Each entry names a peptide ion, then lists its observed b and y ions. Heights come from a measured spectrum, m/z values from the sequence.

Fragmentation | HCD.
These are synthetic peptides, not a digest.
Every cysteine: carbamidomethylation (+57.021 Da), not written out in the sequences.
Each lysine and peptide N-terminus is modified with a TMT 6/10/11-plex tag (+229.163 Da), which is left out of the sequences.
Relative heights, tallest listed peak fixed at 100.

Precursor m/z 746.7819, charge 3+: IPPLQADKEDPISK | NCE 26
343.254 49 b1
376.276 2 y1
440.307 1 b2
463.308 3 y2
637.890 20 y7^2
661.416 1 b8^2
673.445 46 y4
695.403 2 y8^2
725.937 4 b9^2
730.922 2 y9^2
783.451 61 b10^2
788.472 2 y5
794.951 1 y10^2
851.493 1 y11^2
888.519 2 b12^2
900.019 5 y12^2
917.514 1 y6
948.546 100 y13^2
964.567 6 b7

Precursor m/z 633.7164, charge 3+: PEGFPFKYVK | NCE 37
376.276 100 y1
456.266 31 b2
475.344 24 y2
513.287 21 b3
620.397 70 y6^2
631.371 22 b7^2
638.407 26 y3
660.355 26 b4
693.931 15 y7^2
712.903 12 b8^2
722.442 31 y8^2
762.437 25 b9^2
1239.786 17 y6

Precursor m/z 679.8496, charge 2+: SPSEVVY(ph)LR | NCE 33
175.119 45 y1
288.203 7 y2
317.202 100 b1
501.287 5 b3
521.752 5 y8^2
531.233 8 y3
630.330 30 b4
729.398 46 b5
828.466 26 b6
858.412 3 y6
945.444 10 y7
1042.497 72 y8
1071.496 15 b7
1184.580 16 b8

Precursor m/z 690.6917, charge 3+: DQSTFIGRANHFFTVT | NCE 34
110.071 26 imm(H)
120.066 3 y1
219.134 5 y2
345.197 6 b1
473.256 2 b2
560.288 2 b3
567.809 3 b8^2
575.294 6 y10^2
603.327 5 b9^2
660.349 69 b10^2
661.335 12 b4
728.878 100 b11^2
802.413 15 b12^2
808.404 4 b5
875.947 5 b13^2
921.488 1 b6
926.471 2 b14^2
1319.691 1 b10

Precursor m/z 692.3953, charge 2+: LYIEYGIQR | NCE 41
175.119 100 y1
303.178 14 y2
343.254 75 b1
506.318 61 b2
619.402 35 b3
636.346 44 y5
748.444 76 b4
765.389 15 y6
878.473 17 y7
911.508 27 b5
968.529 49 b6
1041.536 41 y8
1081.613 5 b7
1209.672 10 b8

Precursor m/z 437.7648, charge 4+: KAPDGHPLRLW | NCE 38
205.097 2 y1
294.218 5 b1^2
318.181 2 y2
329.736 15 b2^2
342.713 15 y5^2
355.547 1 b6^3
378.263 2 b3^2
435.776 100 b4^2
439.753 1 y7^2
464.287 63 b5^2
474.282 8 y3
532.816 7 b6^2
587.366 19 y4
658.465 1 b2
684.419 40 y5
870.545 1 b4
927.566 1 b5